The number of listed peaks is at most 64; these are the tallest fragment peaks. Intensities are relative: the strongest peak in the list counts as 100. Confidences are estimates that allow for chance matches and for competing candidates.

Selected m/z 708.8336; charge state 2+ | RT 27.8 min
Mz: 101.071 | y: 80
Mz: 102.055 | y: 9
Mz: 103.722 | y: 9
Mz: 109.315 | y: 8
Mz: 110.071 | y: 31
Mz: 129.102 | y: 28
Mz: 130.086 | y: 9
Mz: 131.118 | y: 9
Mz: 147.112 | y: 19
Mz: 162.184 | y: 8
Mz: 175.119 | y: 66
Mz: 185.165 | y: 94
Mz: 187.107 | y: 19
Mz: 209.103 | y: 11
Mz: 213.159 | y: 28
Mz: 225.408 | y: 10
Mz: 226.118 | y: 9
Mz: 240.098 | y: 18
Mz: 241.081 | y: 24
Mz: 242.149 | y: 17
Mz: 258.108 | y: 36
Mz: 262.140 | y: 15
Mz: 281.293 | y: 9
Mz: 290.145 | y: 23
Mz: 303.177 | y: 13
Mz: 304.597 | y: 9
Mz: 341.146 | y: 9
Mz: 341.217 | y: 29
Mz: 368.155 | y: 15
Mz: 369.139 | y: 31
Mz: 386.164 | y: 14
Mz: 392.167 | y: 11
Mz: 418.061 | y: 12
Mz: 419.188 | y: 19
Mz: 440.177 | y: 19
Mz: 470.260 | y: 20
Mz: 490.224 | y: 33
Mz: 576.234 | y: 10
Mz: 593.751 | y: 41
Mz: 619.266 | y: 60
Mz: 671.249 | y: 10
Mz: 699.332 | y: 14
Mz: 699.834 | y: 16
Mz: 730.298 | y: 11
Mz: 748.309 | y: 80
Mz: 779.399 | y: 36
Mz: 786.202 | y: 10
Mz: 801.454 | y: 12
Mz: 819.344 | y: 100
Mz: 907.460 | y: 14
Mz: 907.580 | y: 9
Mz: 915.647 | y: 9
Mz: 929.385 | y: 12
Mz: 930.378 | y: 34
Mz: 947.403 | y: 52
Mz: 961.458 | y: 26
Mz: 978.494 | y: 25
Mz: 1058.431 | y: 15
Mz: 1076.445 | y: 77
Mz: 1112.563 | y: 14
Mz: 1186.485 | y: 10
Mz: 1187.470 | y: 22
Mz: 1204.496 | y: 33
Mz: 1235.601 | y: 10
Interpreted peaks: y1 = 175.119, y2 = 290.145, y3 = 419.188, y4 = 490.224, y5 = 619.266, y6 = 748.309, y7 = 819.344, y8 = 947.403, y9 = 1076.445, y10 = 1204.496, b2 = 213.159, b3 = 341.217, b4 = 470.260, y6-H2O = 730.298, y8-H2O = 929.385, y8-NH3 = 930.378, y9-H2O = 1058.431, y10-H2O = 1186.485, y10-NH3 = 1187.470, y10-H2O 2+ = 593.751, a2 = 185.165, internal-QE-H2O = 240.098, internal-LQ = 242.149, internal-QE = 258.108, internal-QEQ-H2O = 368.155, internal-QEQ = 386.164, immonium Q = 101.071, immonium E = 102.055
Suggested sequence: VLQEQAEEAEDR, probability 0.99
Formula: C57H93N17O25 | Theoretical neutral mass: 1415.6529 Da | Explained intensity: 66% | Source protein: Tropomyosin alpha-3 chain-like (LOC115581997, A0A671UX99) | Observed mass: 1415.653 Da

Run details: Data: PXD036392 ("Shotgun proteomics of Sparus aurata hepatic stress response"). The biological source of the sample is Sparus aurata. Proteins were subjected to digestion with trypsin. MS/MS acquired on Q Exactive.